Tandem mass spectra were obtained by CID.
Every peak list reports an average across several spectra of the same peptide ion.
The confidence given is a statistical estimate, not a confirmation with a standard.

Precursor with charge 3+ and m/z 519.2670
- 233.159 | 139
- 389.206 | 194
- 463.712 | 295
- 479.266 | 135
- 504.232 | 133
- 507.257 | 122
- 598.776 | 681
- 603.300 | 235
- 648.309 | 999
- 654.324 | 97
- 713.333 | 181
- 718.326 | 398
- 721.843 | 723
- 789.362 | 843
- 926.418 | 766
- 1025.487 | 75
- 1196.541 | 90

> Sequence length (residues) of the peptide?
Residue count: 14.

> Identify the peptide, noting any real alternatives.
#1 IFVGNVHADVDVDR	almost certain, 99%

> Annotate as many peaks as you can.
* 233.159 = a2
* 389.206 = y3
* 463.712 = y8²⁺
* 504.232 = y4
* 598.776 = y11²⁺
* 603.300 = y5
* 648.309 = y12²⁺
* 713.333 = y13-NH3²⁺
* 718.326 = y6
* 721.843 = y13²⁺
* 789.362 = y7
* 926.418 = y8
* 1025.487 = y9
* 1196.541 = y11

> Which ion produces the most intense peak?
The signal at m/z 648.309 is annotated y12²⁺: the last 12 residues (VGNVHADVDVDR), charge 2+.